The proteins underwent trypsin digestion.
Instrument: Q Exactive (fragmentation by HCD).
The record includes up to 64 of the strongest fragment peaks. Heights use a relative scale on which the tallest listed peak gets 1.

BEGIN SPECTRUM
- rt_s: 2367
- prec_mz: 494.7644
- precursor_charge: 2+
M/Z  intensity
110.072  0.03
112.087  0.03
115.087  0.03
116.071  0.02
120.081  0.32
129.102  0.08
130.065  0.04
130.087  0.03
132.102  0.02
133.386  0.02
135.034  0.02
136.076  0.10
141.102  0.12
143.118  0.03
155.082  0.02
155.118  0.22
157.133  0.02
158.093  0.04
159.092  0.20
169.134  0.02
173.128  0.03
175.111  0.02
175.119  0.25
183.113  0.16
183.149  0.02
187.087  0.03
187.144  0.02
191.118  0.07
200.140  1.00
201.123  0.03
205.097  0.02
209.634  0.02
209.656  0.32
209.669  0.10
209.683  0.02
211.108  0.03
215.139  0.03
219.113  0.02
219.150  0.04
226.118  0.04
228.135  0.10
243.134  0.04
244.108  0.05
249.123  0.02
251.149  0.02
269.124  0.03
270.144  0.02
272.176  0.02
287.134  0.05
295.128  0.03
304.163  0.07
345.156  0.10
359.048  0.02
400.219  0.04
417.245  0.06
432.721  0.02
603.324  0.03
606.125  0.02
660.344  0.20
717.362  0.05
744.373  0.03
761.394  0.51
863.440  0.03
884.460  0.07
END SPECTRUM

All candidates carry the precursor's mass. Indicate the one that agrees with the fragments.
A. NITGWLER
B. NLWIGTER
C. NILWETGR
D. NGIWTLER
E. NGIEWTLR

Candidate A. Ion matches (b and y): 7 for A, 4 for B, 3 for C, 3 for D and 1 for E.

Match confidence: 0.99
Explained peaks:
ion	m/z
R-NH3 immonium	112.09
y1-NH3	158.09
W immonium	159.09
y1	175.12
internal IT-CO	187.14
a2	200.14
b2-NH3	211.11
internal IT	215.14
b2	228.14
internal LE	243.13
internal GW	244.11
y2-NH3	287.13
y2	304.16
internal TGW	345.16
y3-NH3	400.22
y3	417.25
y4	603.32
y5	660.34
y6-NH3	744.37
y6	761.39